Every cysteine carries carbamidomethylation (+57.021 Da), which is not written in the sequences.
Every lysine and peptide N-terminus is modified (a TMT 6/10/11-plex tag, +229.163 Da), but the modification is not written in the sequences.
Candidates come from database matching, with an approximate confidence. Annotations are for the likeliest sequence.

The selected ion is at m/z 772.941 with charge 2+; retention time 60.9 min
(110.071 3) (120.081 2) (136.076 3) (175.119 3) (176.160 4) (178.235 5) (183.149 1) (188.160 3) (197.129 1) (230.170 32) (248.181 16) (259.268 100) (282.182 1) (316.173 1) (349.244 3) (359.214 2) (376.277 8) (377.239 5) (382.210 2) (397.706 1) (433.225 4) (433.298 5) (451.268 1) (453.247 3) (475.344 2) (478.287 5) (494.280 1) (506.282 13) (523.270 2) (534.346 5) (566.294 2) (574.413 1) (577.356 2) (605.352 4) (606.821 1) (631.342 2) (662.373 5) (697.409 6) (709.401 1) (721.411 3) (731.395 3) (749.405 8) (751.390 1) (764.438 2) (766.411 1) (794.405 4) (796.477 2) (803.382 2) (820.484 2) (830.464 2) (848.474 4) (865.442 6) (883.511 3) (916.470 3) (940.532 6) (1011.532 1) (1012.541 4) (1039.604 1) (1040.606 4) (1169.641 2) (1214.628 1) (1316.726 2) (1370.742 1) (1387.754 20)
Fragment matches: 376.277 [y1], 433.298 [y2], 534.346 [y3], 697.409 [y4], 796.477 [y5], 883.511 [y6], 940.532 [y7], 1039.604 [y8], 377.239 [b1], 506.282 [b2], 605.352 [b3], 662.373 [b4], 749.405 [b5], 848.474 [b6], 1011.532 [b7], 731.395 [b5-H2O], 830.464 [b6-H2O], 349.244 [a1], 478.287 [a2], 577.356 [a3], 721.411 [a5], 820.484 [a6], 120.081 [imm(F)], 136.076 [imm(Y)], 230.170 [intact tag]
Matches:
1. FEVGSVYTGK (prob. 99%)
PTMs: only the fixed ones; Formula: C66[13C]8H115N13[15N]2O20; Explained intensity: 38%; Bond coverage: 9 of 9; Species: Bacillus subtilis; Measured neutral mass: 1543.867 Da; Order not shown by the fragments: none

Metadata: Derived from Bacillus subtilis PY79. Spores lysed in 8 M urea, reduced with TCEP, alkylated with chloroacetamide, digested with LysC and trypsin, C18 desalted, TMT10plex labelled, high-pH reversed-phase fractionated into 8 fractions; nano-UPLC C18 with Orbitrap Fusion Lumos HCD data-dependent acquisition. Recorded for this sample: strain: PY79; material: mature spores; extract: high pH reversed-phase peptide fraction; fraction: 6. Enzyme: trypsin.